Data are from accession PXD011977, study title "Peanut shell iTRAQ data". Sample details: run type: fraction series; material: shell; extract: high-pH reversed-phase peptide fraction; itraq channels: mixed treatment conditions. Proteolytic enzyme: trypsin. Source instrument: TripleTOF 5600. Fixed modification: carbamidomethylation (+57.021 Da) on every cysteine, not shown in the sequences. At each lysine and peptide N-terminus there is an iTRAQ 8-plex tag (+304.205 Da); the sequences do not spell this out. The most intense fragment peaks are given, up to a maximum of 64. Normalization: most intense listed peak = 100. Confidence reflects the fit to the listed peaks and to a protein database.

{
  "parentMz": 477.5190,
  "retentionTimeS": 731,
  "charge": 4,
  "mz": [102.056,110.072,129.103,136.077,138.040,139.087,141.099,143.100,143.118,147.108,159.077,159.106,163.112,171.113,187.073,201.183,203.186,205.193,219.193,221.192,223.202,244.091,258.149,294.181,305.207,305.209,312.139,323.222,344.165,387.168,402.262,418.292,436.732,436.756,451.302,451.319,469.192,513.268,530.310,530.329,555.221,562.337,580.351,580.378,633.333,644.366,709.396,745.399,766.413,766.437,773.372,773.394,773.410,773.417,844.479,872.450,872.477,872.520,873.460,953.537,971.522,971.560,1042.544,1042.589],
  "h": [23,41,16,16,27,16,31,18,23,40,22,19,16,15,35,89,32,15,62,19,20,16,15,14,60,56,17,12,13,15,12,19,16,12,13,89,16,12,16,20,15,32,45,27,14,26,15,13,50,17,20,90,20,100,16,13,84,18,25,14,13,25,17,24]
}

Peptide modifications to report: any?
Nope.

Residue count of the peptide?
It contains 13 residues.

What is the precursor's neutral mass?
Neutral mass = 4 × (m/z − 1.00728) = 1906.047 Da.

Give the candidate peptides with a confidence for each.
PQGGEVVAVGEEK (high, 99%)

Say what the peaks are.
102.06: Imm-E, 244.09: GGE internal, 402.26: b1, 451.32: y1, 530.33: b2, 580.35: y2, 644.37: b4, 709.40: y3, 766.41: y4, 773.41: b5, 844.48: a6, 872.48: b6, 953.54: b7-H2O, 971.56: b7, 1042.59: b8